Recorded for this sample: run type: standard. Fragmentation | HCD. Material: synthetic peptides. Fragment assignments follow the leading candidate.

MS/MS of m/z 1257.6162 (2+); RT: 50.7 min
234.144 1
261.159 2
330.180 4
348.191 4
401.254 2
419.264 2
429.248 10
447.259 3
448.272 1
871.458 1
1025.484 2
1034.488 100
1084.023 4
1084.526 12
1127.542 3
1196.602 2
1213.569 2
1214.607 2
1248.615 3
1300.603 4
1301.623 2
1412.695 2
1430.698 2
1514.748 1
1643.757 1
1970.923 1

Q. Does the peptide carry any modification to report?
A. Nope.

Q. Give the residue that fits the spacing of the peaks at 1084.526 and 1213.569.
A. The difference is 129.043, which corresponds to glutamate (E), residue mass 129.043.

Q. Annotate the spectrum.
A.
| m/z | ion |
|---|---|
| 234.144 | y2 |
| 448.272 | y4 |
| 1084.526 | y9 |
| 1213.569 | y10 |
| 1300.603 | y11 |
| 1514.748 | y13 |
| 1643.757 | y14 |
| 1970.923 | y17 |
| 1034.488 | y18(2+) |
| 1084.023 | y19(2+) |
| 1127.542 | y20(2+) |
| 261.159 | b2 |
| 348.191 | b3 |
| 447.259 | b4 |
| 871.458 | b8 |
| 1430.698 | b13 |
| 1025.484 | y18-H2O(2+) |
| 330.180 | b3-H2O |
| 429.248 | b4-H2O |
| 1196.602 | b11-H2O |
| 1412.695 | b13-H2O |
| 419.264 | a4 |
| 1248.615 | parent-H2O(2+) |

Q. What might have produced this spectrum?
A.
  IFSVPPTEETLSEPNFYDTISK [confident]

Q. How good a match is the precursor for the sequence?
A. Error in ppm: -1.4 (calculated m/z 1257.6180).

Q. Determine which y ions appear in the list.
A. y2, y4, y9, y10, y11, y13, y14, y17, y18, y19 and y20.

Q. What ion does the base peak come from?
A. Identity of m/z 1034.488: y18(2+) - the last 18 residues (PPTEETLSEPNFYDTISK), charge 2+.